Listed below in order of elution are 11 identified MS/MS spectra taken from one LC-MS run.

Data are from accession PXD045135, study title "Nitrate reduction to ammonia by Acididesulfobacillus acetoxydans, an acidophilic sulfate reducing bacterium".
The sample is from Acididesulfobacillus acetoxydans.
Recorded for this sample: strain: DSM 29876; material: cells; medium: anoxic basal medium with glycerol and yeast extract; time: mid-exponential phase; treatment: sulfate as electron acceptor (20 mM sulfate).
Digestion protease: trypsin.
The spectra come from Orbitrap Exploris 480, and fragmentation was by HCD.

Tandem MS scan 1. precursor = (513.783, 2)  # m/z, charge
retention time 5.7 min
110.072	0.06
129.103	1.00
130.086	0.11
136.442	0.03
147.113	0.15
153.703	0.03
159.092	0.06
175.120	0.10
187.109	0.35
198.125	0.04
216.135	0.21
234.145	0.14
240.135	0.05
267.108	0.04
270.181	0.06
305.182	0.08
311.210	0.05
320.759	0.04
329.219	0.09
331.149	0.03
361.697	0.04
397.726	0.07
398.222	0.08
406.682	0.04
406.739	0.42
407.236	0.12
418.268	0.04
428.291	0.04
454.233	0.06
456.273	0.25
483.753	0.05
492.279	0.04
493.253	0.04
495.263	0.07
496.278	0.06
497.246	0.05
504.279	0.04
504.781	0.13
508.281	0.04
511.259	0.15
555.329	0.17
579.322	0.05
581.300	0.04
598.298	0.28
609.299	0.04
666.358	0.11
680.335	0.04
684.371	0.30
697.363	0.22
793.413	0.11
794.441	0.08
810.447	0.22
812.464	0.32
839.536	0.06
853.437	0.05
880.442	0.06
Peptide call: DVKEHLASK (99%)
Peak labels: 147.113 y1, 234.145 y2, 305.182 y3, 418.268 y4, 555.329 y5, 684.371 y6, 812.464 y7, 406.739 y7++, 456.273 y8++, 609.299 b5, 361.697 b6++, 793.413 b7, 880.442 b8, 129.103 y1-H2O, 130.086 y1-NH3, 216.135 y2-H2O, 666.358 y6-H2O, 794.441 y7-H2O, 397.726 y7-H2O++, 398.222 y7-NH3++, 454.233 b4-H2O, 187.109 a2, 504.781 prec-H2O++, 267.108 internal-EH, 110.072 immonium H

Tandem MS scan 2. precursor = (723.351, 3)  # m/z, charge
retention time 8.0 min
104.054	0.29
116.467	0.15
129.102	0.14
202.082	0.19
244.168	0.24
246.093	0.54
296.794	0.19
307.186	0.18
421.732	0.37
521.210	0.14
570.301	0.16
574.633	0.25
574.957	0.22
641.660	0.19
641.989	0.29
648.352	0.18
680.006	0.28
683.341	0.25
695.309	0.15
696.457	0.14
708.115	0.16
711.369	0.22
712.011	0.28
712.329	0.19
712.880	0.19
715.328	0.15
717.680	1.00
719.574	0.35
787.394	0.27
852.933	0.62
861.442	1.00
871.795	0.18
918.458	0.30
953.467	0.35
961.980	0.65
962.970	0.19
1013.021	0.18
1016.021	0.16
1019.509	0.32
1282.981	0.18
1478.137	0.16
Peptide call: MNSNPAEERPAESAAPGRQR (90%)
Peak labels: 307.186 y5++, 421.732 y8++, 570.301 y11++, 648.352 y12++, 712.880 y13++, 861.442 y16++, 918.458 y17++, 961.980 y18++, 641.660 y18+++, 246.093 b2, 852.933 y16-NH3++, 953.467 y18-NH3++, 717.680 prec-NH3+++, 202.082 internal-NS, 104.054 immonium M, 641.989 y18+++ isotope

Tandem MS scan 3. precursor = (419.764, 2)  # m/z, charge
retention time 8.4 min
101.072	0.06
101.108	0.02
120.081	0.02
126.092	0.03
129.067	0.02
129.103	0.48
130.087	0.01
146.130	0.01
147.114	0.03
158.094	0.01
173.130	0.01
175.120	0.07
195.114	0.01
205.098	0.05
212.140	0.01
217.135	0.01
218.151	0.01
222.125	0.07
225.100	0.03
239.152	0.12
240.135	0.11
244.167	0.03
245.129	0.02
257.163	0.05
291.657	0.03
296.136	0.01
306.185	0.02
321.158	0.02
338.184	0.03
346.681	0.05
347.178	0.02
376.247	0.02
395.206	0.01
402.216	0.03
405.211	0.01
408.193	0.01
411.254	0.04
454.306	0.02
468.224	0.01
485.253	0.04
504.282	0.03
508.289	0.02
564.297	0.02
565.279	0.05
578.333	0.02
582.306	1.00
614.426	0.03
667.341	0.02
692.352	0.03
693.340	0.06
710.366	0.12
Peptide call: SHAVLLAK (90%)
Peak labels: 147.114 y1, 218.151 y2, 614.426 y6, 376.247 y7++, 225.100 b2, 296.136 b3, 395.206 b4, 508.289 b5, 129.103 y1-H2O, 130.087 y1-NH3, 411.254 prec-NH3++, 101.108 immonium K

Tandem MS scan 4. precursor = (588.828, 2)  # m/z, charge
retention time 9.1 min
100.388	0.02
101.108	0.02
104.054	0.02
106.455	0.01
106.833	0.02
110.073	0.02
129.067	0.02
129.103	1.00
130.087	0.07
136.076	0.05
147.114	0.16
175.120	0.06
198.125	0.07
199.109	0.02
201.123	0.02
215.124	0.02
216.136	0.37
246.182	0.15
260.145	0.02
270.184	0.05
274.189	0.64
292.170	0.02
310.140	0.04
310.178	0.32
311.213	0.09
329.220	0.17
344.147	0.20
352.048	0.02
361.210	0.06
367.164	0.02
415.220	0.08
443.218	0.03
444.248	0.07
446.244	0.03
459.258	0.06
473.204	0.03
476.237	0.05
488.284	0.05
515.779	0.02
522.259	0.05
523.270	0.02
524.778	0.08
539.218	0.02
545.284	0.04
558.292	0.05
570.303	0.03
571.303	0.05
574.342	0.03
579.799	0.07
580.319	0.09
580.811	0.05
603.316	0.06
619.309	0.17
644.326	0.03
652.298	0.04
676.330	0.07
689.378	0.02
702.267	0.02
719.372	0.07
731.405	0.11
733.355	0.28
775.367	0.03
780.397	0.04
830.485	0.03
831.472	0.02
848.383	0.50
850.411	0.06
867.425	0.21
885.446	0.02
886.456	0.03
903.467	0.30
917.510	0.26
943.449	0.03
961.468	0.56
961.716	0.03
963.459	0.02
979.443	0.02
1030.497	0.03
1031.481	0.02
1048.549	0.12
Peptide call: KMSVKDVDVR (99%)
Peak labels: 175.120 y1, 274.189 y2, 488.284 y4, 603.316 y5, 731.405 y6, 830.485 y7, 917.510 y8, 459.258 y8++, 1048.549 y9, 524.778 y9++, 260.145 b2, 446.244 b4, 574.342 b5, 689.378 b6, 903.467 b8, 515.779 y9-H2O++, 885.446 b8-H2O, 101.108 a1, 580.319 prec-NH3++, 104.054 immonium M
Probably mixed in: SKIDGGPPDYK (2+), giving 147.114 y1, 216.136 b2, 310.178 y2, 329.220 b3, 444.248 b4, 522.259 y4, 558.292 b6, 619.309 y5, 676.330 y6, 733.355 y7, 848.383 y8, 867.425 b9, 961.468 y9

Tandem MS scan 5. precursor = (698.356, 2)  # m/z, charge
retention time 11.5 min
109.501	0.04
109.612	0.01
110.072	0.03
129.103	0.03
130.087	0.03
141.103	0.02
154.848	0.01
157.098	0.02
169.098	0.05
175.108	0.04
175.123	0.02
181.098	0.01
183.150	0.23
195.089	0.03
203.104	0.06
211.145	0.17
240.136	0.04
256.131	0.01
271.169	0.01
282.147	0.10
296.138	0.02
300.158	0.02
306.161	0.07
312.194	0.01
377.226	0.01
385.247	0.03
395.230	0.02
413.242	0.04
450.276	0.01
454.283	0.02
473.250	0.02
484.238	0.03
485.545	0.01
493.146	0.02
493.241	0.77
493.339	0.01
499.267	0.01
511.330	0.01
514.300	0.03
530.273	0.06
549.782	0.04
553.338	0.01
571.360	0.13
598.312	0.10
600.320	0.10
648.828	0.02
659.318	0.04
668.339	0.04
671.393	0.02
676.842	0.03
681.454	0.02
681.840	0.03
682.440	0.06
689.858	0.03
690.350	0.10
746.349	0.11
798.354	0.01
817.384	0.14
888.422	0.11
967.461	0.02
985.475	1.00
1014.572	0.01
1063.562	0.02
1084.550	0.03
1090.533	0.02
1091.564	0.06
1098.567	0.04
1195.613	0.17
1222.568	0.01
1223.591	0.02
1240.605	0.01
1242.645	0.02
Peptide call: HGTPMPIRAEMR (90%)
Peak labels: 306.161 y2, 195.089 b2, 296.138 b3, 1090.533 b10, 1240.605 y11-H2O, 110.072 immonium H

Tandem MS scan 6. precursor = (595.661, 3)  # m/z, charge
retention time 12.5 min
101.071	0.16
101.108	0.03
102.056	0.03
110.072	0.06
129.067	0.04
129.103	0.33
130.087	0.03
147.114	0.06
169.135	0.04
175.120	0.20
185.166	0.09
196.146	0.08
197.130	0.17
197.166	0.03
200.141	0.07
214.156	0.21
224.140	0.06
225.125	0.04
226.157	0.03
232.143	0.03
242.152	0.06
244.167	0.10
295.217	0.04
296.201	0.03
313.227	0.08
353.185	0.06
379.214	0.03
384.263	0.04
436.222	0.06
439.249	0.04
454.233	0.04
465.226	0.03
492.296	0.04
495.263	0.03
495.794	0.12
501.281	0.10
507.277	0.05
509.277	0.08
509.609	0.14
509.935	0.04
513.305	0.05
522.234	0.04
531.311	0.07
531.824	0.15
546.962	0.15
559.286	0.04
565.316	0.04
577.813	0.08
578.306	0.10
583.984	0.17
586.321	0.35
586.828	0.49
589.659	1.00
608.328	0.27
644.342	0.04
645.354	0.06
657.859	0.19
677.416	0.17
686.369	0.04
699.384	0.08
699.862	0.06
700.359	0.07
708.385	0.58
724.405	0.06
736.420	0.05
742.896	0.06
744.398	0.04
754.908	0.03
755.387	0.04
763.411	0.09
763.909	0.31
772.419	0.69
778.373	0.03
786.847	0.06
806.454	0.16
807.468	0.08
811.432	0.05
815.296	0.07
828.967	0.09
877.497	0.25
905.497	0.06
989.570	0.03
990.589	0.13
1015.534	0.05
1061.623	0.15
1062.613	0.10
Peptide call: QIQTVVDRAEAREAAK (90%)
Peak labels: 147.114 y1, 501.281 y9++, 608.328 y11++, 657.859 y12++, 708.385 y13++, 772.419 y14++, 828.967 y15++, 242.152 b2, 129.103 y1-H2O, 130.087 y1-NH3, 699.384 y13-H2O++, 763.411 y14-H2O++, 763.909 y14-NH3++, 224.140 b2-H2O, 225.125 b2-NH3, 353.185 b3-NH3, 454.233 b4-NH3, 811.432 b15-NH3++, 101.071 a1, 214.156 a2, 589.659 prec-H2O+++, 101.108 immonium K, 102.056 immonium E
Probably mixed in: KAIAEGKLFGR (2+), giving 175.120 y1, 200.141 b2, 232.143 y2, 313.227 b3, 379.214 y3, 384.263 b4, 492.296 y4, 513.305 b5, 677.416 y6, 806.454 y7, 877.497 y8, 1061.623 y10

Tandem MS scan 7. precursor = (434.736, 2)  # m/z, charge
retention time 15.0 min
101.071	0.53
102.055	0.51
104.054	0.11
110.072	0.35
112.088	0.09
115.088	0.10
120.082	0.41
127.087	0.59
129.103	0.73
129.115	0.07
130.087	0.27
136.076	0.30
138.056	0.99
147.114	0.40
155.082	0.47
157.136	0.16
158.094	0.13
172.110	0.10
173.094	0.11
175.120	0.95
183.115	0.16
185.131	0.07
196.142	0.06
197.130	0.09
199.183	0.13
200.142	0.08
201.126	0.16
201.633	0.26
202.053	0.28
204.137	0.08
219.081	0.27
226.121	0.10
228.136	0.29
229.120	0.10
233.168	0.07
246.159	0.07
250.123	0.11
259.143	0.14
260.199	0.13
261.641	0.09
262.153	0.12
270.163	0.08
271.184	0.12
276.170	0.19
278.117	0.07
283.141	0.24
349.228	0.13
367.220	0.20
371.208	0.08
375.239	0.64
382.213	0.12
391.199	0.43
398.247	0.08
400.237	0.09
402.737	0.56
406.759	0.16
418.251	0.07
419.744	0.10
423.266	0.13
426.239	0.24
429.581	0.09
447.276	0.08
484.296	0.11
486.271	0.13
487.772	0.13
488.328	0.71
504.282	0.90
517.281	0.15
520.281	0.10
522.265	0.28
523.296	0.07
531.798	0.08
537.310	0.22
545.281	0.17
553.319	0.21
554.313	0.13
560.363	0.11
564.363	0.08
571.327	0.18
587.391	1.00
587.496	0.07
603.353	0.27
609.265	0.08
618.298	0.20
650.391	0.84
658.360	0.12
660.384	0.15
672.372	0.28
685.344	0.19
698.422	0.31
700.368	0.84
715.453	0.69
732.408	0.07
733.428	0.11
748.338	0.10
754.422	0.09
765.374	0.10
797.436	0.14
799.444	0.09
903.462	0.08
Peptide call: AM(ox)LNYLK (85%)
Peak labels: 147.114 y1, 260.199 y2, 423.266 y3, 537.310 y4, 650.391 y5, 797.436 y6, 219.081 b2, 609.265 b5, 129.103 y1-H2O, 130.087 y1-NH3, 520.281 y4-NH3, 733.428 y6-CH4SO, 155.082 b2-CH4SO, 382.213 b4-CH4SO, 658.360 b6-CH4SO, 402.737 prec-CH4SO++, 104.054 immonium M, 136.076 immonium Y
Probably mixed in: VRDLSEVEVTR (3+), giving 175.120 y1, 276.170 y2, 371.208 b3, 375.239 y3, 504.282 y4, 571.327 b5, 603.353 y5, 700.368 b6

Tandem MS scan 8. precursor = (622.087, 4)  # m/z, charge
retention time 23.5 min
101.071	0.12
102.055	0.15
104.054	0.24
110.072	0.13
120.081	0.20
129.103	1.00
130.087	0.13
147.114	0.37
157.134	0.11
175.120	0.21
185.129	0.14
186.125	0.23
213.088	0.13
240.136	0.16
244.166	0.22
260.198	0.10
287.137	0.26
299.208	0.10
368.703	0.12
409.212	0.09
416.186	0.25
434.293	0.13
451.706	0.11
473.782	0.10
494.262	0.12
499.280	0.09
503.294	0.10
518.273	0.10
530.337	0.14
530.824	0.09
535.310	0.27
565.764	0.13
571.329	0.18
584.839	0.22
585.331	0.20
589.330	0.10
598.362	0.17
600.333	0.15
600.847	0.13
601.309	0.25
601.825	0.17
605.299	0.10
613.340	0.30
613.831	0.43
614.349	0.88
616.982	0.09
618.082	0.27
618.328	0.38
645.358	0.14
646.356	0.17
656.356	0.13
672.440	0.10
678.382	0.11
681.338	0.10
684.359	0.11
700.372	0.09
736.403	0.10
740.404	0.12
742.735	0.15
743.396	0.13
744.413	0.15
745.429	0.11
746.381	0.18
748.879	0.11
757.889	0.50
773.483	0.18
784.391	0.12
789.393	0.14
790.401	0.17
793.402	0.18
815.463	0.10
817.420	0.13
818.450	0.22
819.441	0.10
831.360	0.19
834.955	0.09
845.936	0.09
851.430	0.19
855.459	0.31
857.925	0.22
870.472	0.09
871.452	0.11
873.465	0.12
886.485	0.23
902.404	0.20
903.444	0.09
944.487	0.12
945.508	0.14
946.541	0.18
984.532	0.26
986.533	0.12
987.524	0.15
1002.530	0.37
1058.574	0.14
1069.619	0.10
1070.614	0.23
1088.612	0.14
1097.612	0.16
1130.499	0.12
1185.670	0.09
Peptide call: MQGHFTEKAQKVLGLAQDEAKR (90%)
Peak labels: 175.120 y1, 503.294 y4, 618.328 y5, 746.381 y6, 817.420 y7, 409.212 y7++, 987.524 y9, 494.262 y9++, 600.333 y11++, 742.735 y20+++, 831.360 b7, 834.955 b15++, 870.472 b16++, 684.359 b12-H2O++, 101.071 immonium Q, 102.055 immonium E, 104.054 immonium M, 110.072 immonium H, 120.081 immonium F
Probably mixed in: GKIEAVGGKVEVG (2+), giving 186.125 b2, 299.208 b3, 598.362 b6, 645.358 y7, 815.463 y9

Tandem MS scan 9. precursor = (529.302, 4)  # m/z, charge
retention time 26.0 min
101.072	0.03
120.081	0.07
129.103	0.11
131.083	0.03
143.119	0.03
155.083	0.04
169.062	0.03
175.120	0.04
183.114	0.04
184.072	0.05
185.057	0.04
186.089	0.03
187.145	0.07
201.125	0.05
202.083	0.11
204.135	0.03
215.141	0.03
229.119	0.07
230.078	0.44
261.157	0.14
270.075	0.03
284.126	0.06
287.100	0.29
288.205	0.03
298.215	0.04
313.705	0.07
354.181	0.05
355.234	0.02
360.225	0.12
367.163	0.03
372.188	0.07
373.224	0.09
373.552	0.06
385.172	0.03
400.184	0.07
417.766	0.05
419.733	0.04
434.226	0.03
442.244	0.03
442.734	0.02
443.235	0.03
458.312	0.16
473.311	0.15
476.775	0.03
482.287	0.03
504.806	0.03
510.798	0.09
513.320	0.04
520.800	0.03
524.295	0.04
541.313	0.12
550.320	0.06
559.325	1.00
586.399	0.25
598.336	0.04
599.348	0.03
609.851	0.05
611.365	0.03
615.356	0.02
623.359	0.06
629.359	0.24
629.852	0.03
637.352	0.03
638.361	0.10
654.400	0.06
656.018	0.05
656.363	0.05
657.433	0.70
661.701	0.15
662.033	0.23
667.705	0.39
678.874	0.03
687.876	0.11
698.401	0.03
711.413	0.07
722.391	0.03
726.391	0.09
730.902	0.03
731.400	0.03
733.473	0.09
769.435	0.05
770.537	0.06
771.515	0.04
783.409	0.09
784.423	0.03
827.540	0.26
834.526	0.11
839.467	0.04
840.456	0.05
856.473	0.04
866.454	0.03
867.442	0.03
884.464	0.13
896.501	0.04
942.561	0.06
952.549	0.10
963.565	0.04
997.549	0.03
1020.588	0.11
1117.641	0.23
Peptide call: IDGRVIGQGTPGETFKGLLR (99%)
Peak labels: 175.120 y1, 288.205 y2, 458.312 y4, 733.473 y6, 834.526 y7, 417.766 y7++, 963.565 y8, 482.287 y8++, 1020.588 y9, 510.798 y9++, 1117.641 y10, 559.325 y10++, 373.224 y10+++, 609.851 y11++, 638.361 y12++, 730.902 y14++, 629.359 y18+++, 667.705 y19+++, 229.119 b2, 442.244 b4, 541.313 b5, 654.400 b6, 711.413 b7, 896.501 b9, 997.549 b10, 550.320 y10-H2O++, 629.852 y12-NH3++, 722.391 y14-NH3++, 201.125 a2, 513.320 a5, 155.083 internal-PG, 186.089 internal-GQ, 284.126 internal-PGE, 385.172 internal-TPGE, 101.072 immonium Q, 120.081 immonium F, 731.400 y14++ isotope
Probably mixed in: NDGIAILVGGK (2+), giving 204.135 y2, 230.078 b2, 261.157 y3, 287.100 b3, 360.225 y4, 400.184 b4, 473.311 y5, 586.399 y6, 657.433 y7, 827.540 y9, 942.561 y10

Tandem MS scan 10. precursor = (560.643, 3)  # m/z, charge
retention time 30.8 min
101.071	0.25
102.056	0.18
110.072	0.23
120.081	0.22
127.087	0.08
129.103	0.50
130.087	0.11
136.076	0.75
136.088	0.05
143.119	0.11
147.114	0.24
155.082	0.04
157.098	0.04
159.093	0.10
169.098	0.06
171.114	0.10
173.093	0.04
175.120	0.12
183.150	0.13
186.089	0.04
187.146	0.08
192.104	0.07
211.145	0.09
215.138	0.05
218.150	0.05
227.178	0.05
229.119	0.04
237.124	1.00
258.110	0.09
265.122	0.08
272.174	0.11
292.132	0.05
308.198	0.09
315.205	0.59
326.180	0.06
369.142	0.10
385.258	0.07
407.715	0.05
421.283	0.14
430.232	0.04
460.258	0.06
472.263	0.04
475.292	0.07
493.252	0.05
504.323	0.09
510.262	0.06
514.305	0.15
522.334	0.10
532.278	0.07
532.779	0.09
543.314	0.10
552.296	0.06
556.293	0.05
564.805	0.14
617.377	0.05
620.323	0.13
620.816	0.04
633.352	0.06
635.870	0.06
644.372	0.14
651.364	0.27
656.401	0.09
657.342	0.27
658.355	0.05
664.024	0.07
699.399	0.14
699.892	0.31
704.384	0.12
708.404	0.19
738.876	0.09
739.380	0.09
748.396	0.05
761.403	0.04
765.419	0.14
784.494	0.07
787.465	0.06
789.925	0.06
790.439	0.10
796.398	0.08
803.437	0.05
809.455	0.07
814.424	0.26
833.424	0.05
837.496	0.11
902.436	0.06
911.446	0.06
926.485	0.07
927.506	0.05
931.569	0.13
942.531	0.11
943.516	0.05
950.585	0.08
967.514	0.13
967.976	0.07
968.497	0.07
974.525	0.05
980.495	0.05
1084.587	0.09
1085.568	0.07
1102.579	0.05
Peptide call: TYQEQVFKILDPAK (99%)
Peak labels: 147.114 y1, 218.150 y2, 315.205 y3, 430.232 y4, 543.314 y5, 656.401 y6, 784.494 y7, 931.569 y8, 644.372 y11++, 708.404 y12++, 789.925 y13++, 265.122 b2, 129.103 y1-H2O, 130.087 y1-NH3, 635.870 y11-NH3++, 699.399 y12-H2O++, 699.892 y12-NH3++, 237.124 a2, 101.071 immonium Q, 102.056 immonium E, 120.081 immonium F, 136.076 immonium Y

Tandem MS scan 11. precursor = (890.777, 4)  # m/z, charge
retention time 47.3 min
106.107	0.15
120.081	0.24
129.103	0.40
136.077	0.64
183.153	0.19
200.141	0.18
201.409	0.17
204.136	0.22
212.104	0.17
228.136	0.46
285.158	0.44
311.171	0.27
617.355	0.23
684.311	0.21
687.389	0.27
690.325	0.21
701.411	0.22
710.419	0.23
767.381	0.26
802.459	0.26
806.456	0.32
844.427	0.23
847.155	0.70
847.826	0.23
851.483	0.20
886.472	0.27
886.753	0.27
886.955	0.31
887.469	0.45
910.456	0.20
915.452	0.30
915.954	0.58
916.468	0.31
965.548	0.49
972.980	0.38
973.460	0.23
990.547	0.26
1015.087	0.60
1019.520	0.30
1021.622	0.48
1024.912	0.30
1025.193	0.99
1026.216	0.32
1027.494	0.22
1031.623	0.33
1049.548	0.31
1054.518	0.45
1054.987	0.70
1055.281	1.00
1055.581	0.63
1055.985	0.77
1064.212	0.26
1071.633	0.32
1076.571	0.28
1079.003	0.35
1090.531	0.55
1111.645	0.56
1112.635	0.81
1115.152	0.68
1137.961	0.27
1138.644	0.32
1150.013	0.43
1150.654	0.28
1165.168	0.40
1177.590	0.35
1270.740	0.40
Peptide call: LNGLAVRVPTPNVSLVDLVAILKKSTTAEEVNAK (90%)
Peak labels: 1177.590 y11, 851.483 y16++, 965.548 y18++, 1115.152 y21++, 847.155 y24+++, 1111.645 y32+++, 228.136 b2, 285.158 b3, 1021.622 b10, 1015.087 b20++, 1071.633 b21++, 1138.644 b33+++, 129.103 y1-H2O, 200.141 a2, 311.171 internal-PNV